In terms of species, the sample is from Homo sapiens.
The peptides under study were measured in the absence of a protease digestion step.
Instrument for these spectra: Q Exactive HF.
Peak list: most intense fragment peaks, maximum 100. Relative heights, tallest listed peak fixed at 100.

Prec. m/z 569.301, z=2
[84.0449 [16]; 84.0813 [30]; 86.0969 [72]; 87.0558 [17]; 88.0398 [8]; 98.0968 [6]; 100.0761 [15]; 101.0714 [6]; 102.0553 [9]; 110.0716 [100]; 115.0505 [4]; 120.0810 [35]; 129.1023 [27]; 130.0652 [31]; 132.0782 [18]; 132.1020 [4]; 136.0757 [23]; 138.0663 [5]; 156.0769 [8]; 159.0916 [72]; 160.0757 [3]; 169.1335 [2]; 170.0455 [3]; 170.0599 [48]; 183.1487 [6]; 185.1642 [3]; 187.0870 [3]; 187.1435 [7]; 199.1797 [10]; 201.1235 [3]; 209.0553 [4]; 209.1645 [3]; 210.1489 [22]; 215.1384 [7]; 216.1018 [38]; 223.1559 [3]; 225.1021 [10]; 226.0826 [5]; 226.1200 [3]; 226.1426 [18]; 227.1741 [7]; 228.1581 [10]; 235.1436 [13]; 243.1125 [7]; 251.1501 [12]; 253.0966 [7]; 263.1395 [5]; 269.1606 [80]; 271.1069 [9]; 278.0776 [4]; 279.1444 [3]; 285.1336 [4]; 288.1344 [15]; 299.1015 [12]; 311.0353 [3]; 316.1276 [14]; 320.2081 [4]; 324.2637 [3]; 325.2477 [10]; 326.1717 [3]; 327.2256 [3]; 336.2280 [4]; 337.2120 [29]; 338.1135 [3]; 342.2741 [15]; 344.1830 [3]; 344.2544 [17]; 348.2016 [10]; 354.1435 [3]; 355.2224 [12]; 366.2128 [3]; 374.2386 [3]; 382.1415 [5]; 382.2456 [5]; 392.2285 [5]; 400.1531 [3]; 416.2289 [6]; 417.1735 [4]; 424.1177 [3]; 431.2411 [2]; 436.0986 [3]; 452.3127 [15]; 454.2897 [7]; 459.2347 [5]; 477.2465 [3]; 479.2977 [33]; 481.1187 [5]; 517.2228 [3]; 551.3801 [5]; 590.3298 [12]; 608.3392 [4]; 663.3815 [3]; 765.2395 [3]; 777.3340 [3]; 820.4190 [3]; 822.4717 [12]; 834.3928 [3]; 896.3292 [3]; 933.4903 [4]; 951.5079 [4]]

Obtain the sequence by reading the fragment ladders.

Neutral precursor mass: 1136.587 Da, from m/z 569.301 at charge 2+.

y ladder (C-terminus first), start = water + proton (19.018):
y1 132.1020: +113.0842 = L/I
y2 269.1606: +137.0586 = H
y3 382.2456: +113.0850 = L/I
y4 479.2977: +97.0521 = P
y5 608.3392: +129.0415 = E
y7 822.4717: +214.1325 = a gap that may be L/I + T (this step gives no order)
y8 951.5079: +129.0362 = E
Interval from the last y ion to the full peptide (MH+): 186.09 = W

The b-ion series, read from the N-terminus, with a start of 1.007 (one proton):
b2 316.1276: +315.1203 = a gap that may be E + W (this step gives no order)
b3 417.1735: +101.0459 = T

Joining the ladders at b 417.1735 and y 608.3392: 113.09 = L/I

The match is the peptide WETLEPLHL. Its calculated mass is 1136.587 Da. Note that the steps do not separate L from I.

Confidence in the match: very high
What each peak is:
imm H: 110.07
y2: 269.16
imm L/I: 86.10
imm W: 159.09
y4: 479.30
imm E-H2O: 84.04
a2: 288.13
b2: 316.13
y2-H2O: 251.15
y7: 822.47
y5-H2O: 590.33
internal PLH: 348.20
imm E: 102.06
y3: 382.25
y1: 132.10
y8: 951.51
b3: 417.17
y5: 608.34
internal EPLH: 477.25
internal ETL: 344.18
internal ETL-H2O: 326.17